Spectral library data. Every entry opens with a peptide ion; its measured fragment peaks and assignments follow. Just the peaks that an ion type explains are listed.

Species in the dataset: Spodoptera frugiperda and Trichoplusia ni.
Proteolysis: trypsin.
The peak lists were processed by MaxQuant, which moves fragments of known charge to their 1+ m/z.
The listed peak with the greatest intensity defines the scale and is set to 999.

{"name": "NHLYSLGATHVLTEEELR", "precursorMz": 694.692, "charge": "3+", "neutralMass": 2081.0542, "x": [110.072, 136.076, 175.119, 224.114, 235.083, 252.109, 288.203, 347.182, 348.163, 365.193, 417.246, 546.289, 675.330, 776.378, 889.462, 939.464, 988.531, 1077.508, 1125.591, 1226.638, 1354.693, 1717.877], "relInt": [999, 193, 184, 72, 456, 745, 222, 55, 65, 223, 50, 61, 60, 146, 346, 54, 205, 55, 126, 46, 86, 62], "annotation": ["imm. H", "imm. Y", "y1", "a2", "b2-NH3", "b2", "y2", "b3-H2O", "b3-NH3", "b3", "y3", "y4", "y5", "y6", "y7", "b9-H2O", "y8", "b10-NH3", "y9", "y10", "y12", "y15"]}
Match probability: 99%